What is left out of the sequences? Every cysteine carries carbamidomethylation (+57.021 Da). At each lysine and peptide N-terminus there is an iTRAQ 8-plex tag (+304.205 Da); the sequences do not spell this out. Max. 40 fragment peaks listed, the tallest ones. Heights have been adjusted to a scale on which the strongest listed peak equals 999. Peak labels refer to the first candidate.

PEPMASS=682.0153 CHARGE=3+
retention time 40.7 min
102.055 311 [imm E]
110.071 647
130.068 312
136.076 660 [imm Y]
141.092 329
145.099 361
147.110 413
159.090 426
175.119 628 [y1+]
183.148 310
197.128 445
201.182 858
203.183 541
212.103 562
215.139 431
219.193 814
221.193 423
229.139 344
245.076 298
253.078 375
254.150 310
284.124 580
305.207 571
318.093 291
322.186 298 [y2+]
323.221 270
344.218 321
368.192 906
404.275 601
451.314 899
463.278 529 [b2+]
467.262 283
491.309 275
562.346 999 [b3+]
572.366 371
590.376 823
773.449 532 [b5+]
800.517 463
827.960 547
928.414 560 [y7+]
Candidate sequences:
* GTVPNLTEGQEYEFR: very likely
Modifications: only the fixed ones | Elemental formula: C83[13C]7H138N23[15N]O30 | Theoretical neutral mass: 2043.0216 Da | Precursor mass error: +1.2 ppm | Backbone bonds with an ion: 6 of 14 | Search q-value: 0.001

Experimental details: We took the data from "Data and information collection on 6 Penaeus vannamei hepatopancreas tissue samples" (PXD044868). The sample analysed here came from Penaeus vannamei. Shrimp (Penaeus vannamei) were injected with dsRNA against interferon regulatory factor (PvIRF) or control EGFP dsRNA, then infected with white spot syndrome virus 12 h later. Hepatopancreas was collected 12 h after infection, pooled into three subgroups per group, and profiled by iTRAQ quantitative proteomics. Recorded for this sample: material: hepatopancreas; treatment: white spot syndrome virus infection; time: 12 h post infection. The protease used was trypsin. Source instrument: Q Exactive HF.